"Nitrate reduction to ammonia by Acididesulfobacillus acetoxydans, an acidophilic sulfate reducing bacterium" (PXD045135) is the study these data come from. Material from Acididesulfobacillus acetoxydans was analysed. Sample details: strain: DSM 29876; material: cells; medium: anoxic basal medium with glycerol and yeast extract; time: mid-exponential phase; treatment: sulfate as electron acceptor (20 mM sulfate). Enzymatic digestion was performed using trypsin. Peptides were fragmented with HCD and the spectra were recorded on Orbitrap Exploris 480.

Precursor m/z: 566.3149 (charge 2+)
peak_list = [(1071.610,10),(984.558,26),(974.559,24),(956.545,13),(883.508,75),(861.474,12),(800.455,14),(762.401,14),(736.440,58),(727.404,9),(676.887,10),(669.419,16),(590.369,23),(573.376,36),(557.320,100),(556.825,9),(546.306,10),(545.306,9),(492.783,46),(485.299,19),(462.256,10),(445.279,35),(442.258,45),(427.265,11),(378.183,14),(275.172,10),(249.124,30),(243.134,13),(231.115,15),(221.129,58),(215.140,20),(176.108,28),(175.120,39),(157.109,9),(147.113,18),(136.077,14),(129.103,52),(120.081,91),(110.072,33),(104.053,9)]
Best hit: FTFYKGLGAK
Conf.: 0.99
Modified residues: none; Molecular formula: C56H82N12O13; Mass error: +2.5 ppm; Share of listed intensity explained: 57%; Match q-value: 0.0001; Taxon: Acididesulfobacillus acetoxydans; Measured neutral mass: 1130.615 Da
Annotated peaks: 147.11 y1; 275.17 y3; 445.28 y5; 573.38 y6; 736.44 y7; 883.51 y8; 442.26 y8²⁺; 984.56 y9; 492.78 y9²⁺; 249.12 b2; 129.10 y1-H2O; 231.12 b2-H2O; 378.18 b3-H2O; 221.13 a2; 120.08 imm(F); 136.08 imm(Y)